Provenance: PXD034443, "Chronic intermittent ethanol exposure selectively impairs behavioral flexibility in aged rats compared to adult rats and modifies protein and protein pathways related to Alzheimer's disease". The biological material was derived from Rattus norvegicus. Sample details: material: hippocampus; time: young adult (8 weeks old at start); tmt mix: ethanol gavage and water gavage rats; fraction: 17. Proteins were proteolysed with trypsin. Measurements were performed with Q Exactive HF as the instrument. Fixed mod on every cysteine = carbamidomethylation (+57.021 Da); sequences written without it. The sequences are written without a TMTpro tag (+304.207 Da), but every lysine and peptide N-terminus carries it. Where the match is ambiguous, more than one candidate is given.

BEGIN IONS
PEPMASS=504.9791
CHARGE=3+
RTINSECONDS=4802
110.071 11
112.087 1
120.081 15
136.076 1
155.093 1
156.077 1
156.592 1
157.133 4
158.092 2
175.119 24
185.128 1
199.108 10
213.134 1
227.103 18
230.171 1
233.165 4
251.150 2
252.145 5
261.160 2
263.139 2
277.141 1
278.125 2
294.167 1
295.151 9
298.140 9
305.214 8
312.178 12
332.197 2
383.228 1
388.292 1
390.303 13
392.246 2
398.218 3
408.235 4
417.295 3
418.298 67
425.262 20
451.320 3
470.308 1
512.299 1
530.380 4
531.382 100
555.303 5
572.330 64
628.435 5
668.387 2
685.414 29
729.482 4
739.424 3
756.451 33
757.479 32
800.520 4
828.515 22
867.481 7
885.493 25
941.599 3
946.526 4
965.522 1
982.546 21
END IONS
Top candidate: LLPEAIFLHR
ID confidence: 0.99
Mods: only the fixed ones
Calculated mass: 1511.9149 Da
Error: +0.4 ppm
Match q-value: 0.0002
Organism: Rattus norvegicus
Identified fragments: y1 175.119, y2 312.178, y2^2 156.592, y3 425.262, y3^2 213.134, y4 572.330, y5 685.414, y6 756.451, y7 885.493, y8 982.546, b1 418.298, b2 531.382, b3 628.435, b4 757.479, b5 828.515, b6 941.599, y1-17 158.092, y2-18 294.167, y2-17 295.151, y3-17 408.235, y4-17 555.303, y5-17 668.387, y6-17 739.424, y7-18 867.481, y8-17 965.522, a1 390.303, a4 729.482, a5 800.520, int(AI-28) 157.133, int(AI) 185.128, int(PE-28) 199.108, int(PE) 227.103, int(IF-28) 233.165, int(LH) 251.150, int(IF) 261.160, int(PEA) 298.140, int(AIF) 332.197, int(FLH) 398.218, imm H 110.071, imm R-17 112.087, imm F 120.081, whole tag 305.214